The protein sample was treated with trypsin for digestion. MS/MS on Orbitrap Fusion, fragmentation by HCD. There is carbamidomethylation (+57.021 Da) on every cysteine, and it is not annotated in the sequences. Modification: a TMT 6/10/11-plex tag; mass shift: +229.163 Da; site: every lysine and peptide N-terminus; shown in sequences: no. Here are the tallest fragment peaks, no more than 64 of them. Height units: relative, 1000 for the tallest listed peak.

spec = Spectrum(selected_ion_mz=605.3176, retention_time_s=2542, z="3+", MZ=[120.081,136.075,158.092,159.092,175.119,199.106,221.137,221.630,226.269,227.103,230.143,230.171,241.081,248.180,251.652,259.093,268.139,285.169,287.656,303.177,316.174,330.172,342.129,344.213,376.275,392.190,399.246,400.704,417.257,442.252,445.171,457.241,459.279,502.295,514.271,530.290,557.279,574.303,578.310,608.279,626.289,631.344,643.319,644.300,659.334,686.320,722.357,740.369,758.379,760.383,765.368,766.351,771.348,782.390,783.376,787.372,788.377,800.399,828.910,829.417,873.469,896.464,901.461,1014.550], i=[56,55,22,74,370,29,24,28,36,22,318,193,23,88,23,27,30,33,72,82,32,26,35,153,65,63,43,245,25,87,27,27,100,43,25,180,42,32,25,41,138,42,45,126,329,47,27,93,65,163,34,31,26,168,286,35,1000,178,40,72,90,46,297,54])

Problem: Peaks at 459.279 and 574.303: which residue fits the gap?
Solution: Gap 115.024: aspartate (D), residue mass 115.027.

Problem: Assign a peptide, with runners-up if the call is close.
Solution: NWEEIIPEDQRR
Confidence in the match: very strong, 99%

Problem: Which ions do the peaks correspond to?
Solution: 158.092: y1-17, 159.092: imm(W), 175.119: y1, 199.106: internal PE-28, 221.630: y3-17^2, 227.103: internal PE, 230.143: y3^2, 230.171: whole tag, 241.081: internal EE-18, 259.093: internal EE, 287.656: y4^2, 342.129: internal PED, 344.213: b1, 392.190: y6-17^2, 400.704: y6^2, 442.252: y3-17, 445.171: internal WEE, 457.241: y7^2, 459.279: y3, 502.295: a2, 530.290: b2, 557.279: y4-17, 574.303: y4, 578.310: y9^2, 626.289: internal PEDQR, 631.344: a3, 659.334: b3, 686.320: y5-17, 760.383: a4, 771.348: b4-17, 782.390: y6-18, 783.376: y6-17, 788.377: b4, 800.399: y6, 873.469: a5, 896.464: y7-17, 901.461: b5, 1014.550: b6

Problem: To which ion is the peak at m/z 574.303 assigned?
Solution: The peak at m/z 574.303 is the ion y4, which here means the last 4 residues (DQRR), charge 1+.

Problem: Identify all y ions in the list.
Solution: y1, y3, y4, y6, y7 and y9.

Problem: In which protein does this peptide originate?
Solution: Chromodomain-helicase-DNA-binding protein 1 (CHD1, O14646), residues 1042 to 1053.